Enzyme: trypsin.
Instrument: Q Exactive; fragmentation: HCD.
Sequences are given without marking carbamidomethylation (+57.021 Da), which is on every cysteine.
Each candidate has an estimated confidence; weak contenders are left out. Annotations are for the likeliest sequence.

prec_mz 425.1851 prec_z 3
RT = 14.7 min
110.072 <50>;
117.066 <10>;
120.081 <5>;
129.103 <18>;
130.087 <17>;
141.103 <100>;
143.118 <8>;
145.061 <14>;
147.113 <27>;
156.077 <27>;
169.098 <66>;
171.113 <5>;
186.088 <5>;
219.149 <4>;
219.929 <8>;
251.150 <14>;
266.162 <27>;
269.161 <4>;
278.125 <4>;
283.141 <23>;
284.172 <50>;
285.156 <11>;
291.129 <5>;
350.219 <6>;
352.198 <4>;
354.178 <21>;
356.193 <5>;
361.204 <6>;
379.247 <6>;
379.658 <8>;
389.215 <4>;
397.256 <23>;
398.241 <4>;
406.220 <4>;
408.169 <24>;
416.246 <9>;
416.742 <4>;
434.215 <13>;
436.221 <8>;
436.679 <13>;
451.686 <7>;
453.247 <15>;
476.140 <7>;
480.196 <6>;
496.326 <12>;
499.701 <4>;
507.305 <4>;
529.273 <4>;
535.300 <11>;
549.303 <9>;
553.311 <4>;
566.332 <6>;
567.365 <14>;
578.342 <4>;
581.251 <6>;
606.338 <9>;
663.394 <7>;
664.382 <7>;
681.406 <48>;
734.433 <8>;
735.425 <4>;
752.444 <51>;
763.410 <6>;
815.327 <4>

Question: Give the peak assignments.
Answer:
156.077,y1 +H
476.140,y3 +CC
815.327,y5 +PK[GG]
408.169,y5++
436.679,y6++ +G
480.196,y7++ +S
145.061,b2 +SG
499.701,y8-H2O++
117.066,a2
110.072,immonium H

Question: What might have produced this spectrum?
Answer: SGLGSGPK[GG]CCH (0.99)

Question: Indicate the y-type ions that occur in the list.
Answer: y1, y3, y5, y6 and y7.

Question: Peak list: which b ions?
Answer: b2.

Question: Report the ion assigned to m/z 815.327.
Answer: The ion observed at m/z 815.327 is y5. It represents the last 5 residues (PKCCH), charge 1+.

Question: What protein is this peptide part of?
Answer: Glutathione S-transferase 3, mitochondrial (MGST3, O14880), residues 142 to 152.